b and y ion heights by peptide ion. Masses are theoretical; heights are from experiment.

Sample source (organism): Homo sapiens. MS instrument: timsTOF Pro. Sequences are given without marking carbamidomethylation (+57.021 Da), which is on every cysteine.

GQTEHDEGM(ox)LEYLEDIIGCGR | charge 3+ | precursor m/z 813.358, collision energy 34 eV
232.140	39	y2
338.184	74	y6(2+)
449.193	100	y4
460.219	67	y8(2+)
557.727	63	b10(2+)
562.277	55	y5
598.292	19	y10(2+)
622.248	71	b11(2+)
675.361	59	y6
703.780	76	b12(2+)
760.322	56	b13(2+)
790.388	52	y7
797.306	44	b7
854.328	31	b8
919.430	53	y8
938.899	80	b16(2+)
1001.363	50	b9
1032.514	6	y9
1114.447	57	b10
1195.578	49	y10
1243.490	42	b11
1406.553	22	b12

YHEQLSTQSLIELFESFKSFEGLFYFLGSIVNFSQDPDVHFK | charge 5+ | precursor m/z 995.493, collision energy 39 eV
301.130	75	b2
431.240	100	y3
494.230	78	b8(2+)
530.309	41	y4
537.746	64	b9(2+)
558.231	76	b4
645.336	51	y5
715.352	56	b12(2+)
716.846	83	y12(2+)
742.388	40	y6
758.347	78	b6
771.894	82	b13(2+)
816.904	60	y14(2+)
845.415	98	y15(2+)
845.428	52	b14(2+)
857.415	62	y7
901.957	93	y16(2+)
909.949	18	b15(2+)
985.474	54	y8
987.453	66	b8
1134.563	42	b19(2+)
1187.569	31	b10
1300.653	57	b11

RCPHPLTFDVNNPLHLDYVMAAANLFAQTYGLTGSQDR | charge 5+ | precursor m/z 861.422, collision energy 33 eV
417.209	39	y8(2+)
551.251	75	b4
562.258	100	y5
612.303	46	b10(2+)
663.306	32	y6
776.390	48	y7
831.414	86	b14(2+)
833.411	84	y8
862.435	24	b7
996.474	64	y9
1095.531	68	b18(2+)
1097.522	43	y10
1145.065	74	b19(2+)
1225.581	79	y11
1296.618	17	y12
1443.686	16	y13

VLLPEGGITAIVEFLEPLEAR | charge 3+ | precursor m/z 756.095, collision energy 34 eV
246.156	62	y2
326.244	50	b3
414.235	34	y7(2+)
423.297	33	b4
585.336	100	y5
714.378	77	y6
779.466	28	b8
827.462	68	y7
829.462	26	y15(2+)
880.514	42	b9
951.551	44	b10
971.020	49	y18(2+)
974.531	6	y8
1027.562	61	y19(2+)
1064.635	32	b11
1103.573	40	y9
1292.746	26	b13

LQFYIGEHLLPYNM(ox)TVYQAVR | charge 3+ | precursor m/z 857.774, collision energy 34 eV
549.274	100	y9(2+)
551.290	67	b9(2+)
552.282	37	b4
636.346	30	y5
679.332	81	y11(2+)
722.387	24	b6
735.415	49	y6
836.462	44	y7
983.498	40	y8
1010.520	61	y17(2+)
1092.051	46	y18(2+)
1097.541	48	y9
1165.586	32	y19(2+)
1214.657	26	b10
1357.657	16	y11

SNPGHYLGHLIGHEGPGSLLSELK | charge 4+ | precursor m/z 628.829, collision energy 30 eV
260.197	82	y2
472.277	83	y9(2+)
476.271	49	y4
482.225	70	b9(2+)
500.787	72	y10(2+)
565.309	82	y11(2+)
589.356	46	y5
633.838	38	y12(2+)
702.440	56	y6
718.891	43	y14(2+)
756.871	93	b14(2+)
775.433	41	y15(2+)
846.493	52	y8
905.935	100	b18(2+)
943.546	64	y9
1000.567	25	y10
1129.610	38	y11
1183.598	58	b23(2+)

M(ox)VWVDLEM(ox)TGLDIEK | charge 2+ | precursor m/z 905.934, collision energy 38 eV
389.239	100	y3
433.190	98	b3
504.266	73	y4
532.259	100	b4
647.286	76	b5
674.372	84	y6
760.370	25	b6
775.420	54	y7
889.412	67	b7
922.455	42	y8
1051.498	52	y9
1137.495	21	b9
1164.582	43	y10
1279.609	27	y11
1564.756	20	y13

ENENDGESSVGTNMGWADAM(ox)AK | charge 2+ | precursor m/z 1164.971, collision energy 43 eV
551.249	100	y5
602.205	83	b5
788.269	41	b7
808.366	41	y7
865.387	62	y8

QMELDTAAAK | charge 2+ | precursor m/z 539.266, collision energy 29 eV
289.187	91	y3
360.224	63	y4
461.272	76	y5
576.299	100	y6
689.383	60	y7
818.425	37	y8
949.466	56	y9

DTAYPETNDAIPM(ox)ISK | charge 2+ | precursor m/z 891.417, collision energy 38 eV
288.119	88	b3
451.182	78	b4
548.235	53	b5
591.317	81	y5
704.401	60	y6
892.368	100	b8
1191.516	29	b11
1331.651	17	y12

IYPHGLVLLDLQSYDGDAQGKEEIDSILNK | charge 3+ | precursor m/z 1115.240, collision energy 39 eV
511.266	76	b4
681.372	100	b6
689.383	85	y6
780.440	92	b7
1112.042	20	y20(2+)
1332.174	45	y24(2+)

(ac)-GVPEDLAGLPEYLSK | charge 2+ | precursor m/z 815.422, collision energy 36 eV
296.160	38	b3
425.203	62	b4
540.230	100	b5
653.314	85	b6
781.373	23	b8
849.472	65	y7
977.530	48	y9
1090.614	74	y10